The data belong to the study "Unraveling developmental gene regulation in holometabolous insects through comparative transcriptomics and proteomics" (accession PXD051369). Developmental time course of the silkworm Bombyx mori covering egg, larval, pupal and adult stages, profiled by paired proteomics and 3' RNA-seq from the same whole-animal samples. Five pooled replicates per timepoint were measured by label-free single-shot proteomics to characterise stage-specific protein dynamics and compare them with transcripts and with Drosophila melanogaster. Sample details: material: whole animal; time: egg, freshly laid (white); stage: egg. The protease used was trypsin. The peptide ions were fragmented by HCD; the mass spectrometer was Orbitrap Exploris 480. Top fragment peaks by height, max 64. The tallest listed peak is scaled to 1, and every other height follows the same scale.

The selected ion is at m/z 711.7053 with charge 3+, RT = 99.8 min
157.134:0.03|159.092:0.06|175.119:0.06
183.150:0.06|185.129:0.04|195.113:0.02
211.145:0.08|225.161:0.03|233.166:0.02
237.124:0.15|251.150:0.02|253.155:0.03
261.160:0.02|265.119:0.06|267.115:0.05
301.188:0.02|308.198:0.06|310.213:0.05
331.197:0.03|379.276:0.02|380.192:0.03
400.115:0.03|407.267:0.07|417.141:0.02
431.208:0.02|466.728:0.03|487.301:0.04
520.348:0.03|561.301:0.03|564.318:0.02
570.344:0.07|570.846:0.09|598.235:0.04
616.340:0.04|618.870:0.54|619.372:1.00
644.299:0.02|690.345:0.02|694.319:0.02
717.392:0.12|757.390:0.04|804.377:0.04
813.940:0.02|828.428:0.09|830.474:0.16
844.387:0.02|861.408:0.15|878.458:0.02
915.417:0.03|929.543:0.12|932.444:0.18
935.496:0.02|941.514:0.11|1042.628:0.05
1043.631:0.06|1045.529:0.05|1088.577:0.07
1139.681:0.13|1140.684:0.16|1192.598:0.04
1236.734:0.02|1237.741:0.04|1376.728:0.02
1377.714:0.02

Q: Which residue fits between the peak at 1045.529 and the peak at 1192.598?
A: The spacing of 147.069 matches phenylalanine (F), whose residue mass is 147.068.

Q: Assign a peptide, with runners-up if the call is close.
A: TYLEHLAIFLAGNEEREK
Confidence: 99%
Next best: none

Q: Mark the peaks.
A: y4 (561.301); y5 (690.345); y7 (861.408); y7++ (431.208); y8 (932.444); y8++ (466.728); y9 (1045.529); y10 (1192.598); y12 (1376.728); y14++ (813.940); y15++ (878.458); b2 (265.119); b5 (644.299); b6 (757.390); b7 (828.428); b8 (941.514); b9 (1088.577); y7-NH3 (844.387); y8-NH3 (915.417); a2 (237.124); internal-LEH (380.192)
Looks chimeric with: LAPPLVITEAQIR, charge 2, m/z 710.93; its peaks: y1 (175.119); b2 (185.129); y4 (487.301); y5 (616.340); y6 (717.392); y7 (830.474); y8 (929.543); y9 (1042.628); y10 (1139.681); y11 (1236.734)